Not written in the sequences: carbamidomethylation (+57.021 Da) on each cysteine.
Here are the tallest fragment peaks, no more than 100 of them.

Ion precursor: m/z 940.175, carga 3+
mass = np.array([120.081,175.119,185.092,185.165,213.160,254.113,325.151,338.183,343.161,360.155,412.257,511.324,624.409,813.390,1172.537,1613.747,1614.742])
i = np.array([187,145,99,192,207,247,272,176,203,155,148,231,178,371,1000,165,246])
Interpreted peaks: 175.119 [y(1) +R]; 338.183 [y(2) +Y]; 813.390 [y(6)]; 1172.537 [y(9) +PFD]; 1613.747 [y(14)]; 213.160 [b(2) +IV]; 511.324 [b(6)]; 624.409 [b(7) +L]; 325.151 [y(5)-NH3++]; 185.165 [a(2)]; 185.092 [internal-PS]; 343.161 [internal-PSSA]; 360.155 [internal-PFD]; 120.081 [imm(F)]; 1614.742 [y(14) 13C]
What it could be:
1) IVVAGALLQAAVVPSSAVPFDFQAEYR	very likely
Modified residues: none
Chemical formula: C131H204N32O37
Theoretical neutral mass: 2817.5065 Da
Matched intensity: 91%
Cleavages seen: 8 of 26
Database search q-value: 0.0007
Measured neutral mass: 2817.503 Da
Order not shown by the fragments: I1-V2, V3-A6, L8-V13, P14-V18, P19-D21, F22-E25

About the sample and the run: The sample comes from Rattus norvegicus. Sample conditions: method: nanoLC-MS/MS, data-dependent acquisition, label-free. Peptides were produced with trypsin as the protease.